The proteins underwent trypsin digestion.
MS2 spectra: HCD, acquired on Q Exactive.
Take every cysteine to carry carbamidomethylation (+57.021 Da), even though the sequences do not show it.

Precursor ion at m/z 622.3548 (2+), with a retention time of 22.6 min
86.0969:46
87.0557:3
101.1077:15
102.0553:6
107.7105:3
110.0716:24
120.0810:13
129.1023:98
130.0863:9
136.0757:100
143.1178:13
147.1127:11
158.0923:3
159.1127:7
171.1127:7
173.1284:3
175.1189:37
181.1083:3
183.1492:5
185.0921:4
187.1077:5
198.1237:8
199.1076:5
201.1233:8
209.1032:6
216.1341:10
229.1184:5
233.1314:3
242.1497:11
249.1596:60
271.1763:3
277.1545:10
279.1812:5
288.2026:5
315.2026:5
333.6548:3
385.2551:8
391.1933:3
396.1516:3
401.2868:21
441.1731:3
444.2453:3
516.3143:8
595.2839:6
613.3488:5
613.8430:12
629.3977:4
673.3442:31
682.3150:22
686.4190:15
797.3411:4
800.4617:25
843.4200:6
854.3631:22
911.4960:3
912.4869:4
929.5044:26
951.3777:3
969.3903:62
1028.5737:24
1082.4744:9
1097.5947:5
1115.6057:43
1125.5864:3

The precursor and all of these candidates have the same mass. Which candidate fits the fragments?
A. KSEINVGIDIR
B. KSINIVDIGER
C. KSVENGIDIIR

Answer: C
Matches (b and y ions) = 6 for A, 4 for B and 14 for C.

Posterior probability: 99%
Explained peaks: 86.0969 L/I immonium | 87.0557 N immonium | 101.1077 a(1) | 102.0553 E immonium | 158.0923 y(1)-NH3 | 175.1189 y(1) | 198.1237 b(2)-H2O | 199.1076 b(2)-NH3 | 216.1341 b(2) | 271.1763 y(2)-NH3 | 288.2026 y(2) | 315.2026 b(3) | 401.2868 y(3) | 444.2453 b(4) | 516.3143 y(4) | 613.3488 p-H2O 2+ | 613.8430 p-NH3 2+ | 629.3977 y(5) | 686.4190 y(6) | 800.4617 y(7) | 843.4200 b(8) | 911.4960 y(8)-H2O | 929.5044 y(8) | 1028.5737 y(9) | 1097.5947 y(10)-H2O | 1115.6057 y(10)
Probable second peptide in the scan: YLDGDSGFSER, 2+, precursor 623.27. Ions: 277.1545 b(2) | 391.1933 y(3) | 595.2839 y(5) | 682.3150 y(6) | 797.3411 y(7) | 854.3631 y(8) | 969.3903 y(9) | 1082.4744 y(10)